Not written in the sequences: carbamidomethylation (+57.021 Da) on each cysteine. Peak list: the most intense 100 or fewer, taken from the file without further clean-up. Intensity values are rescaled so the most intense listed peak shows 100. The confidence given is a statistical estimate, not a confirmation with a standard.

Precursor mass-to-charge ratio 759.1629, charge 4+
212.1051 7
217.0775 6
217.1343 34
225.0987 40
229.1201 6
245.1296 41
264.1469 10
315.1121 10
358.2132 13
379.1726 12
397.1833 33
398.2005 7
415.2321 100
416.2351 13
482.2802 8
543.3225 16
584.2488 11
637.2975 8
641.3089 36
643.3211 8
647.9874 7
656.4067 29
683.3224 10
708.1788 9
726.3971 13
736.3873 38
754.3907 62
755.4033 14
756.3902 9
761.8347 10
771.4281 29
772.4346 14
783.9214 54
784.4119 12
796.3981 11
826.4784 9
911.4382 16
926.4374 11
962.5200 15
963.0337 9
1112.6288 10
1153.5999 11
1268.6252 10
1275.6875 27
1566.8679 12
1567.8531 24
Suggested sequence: HSATPFLKVEPFLPGHYEVLDLKPNGK [90%]
Mods: none | Theoretical neutral mass: 3032.6124 Da | Mass error: +3.3 ppm | Intensity explained: 75% | Observed mass: 3032.622 Da | Order not fixed by the main ion series: H1-S2, A3-T4, P5-F6, K8-E10, P11-L13, P14-H16, E18-L20, P24-K27
Annotation: 415.2321 -> y4 | 543.3225 -> y5 | 656.4067 -> y6 | 771.4281 -> y7 | 1112.6288 -> y10 | 1275.6875 -> y11 | 783.9214 -> y14++ | 962.5200 -> y17++ | 225.0987 -> b2 | 397.1833 -> b4 | 641.3089 -> b6 | 754.3907 -> b7 | 398.2005 -> y4-NH3 | 726.3971 -> y13-H2O++ | 379.1726 -> b4-H2O | 736.3873 -> b7-H2O | 482.2802 -> b9-H2O++ | 212.1051 -> int PN | 217.1343 -> int PF-CO | 229.1201 -> int VE | 245.1296 -> int PF | 358.2132 -> int PFL | 584.2488 -> int PGHYE | 416.2351 -> y4 13C | 772.4346 -> y7 13C

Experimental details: The sample under study is from Homo sapiens. Sample details: material: cultured colon cancer cells; method: Q Exactive LC-MS/MS. The protease used was trypsin. Ions fragmented via HCD.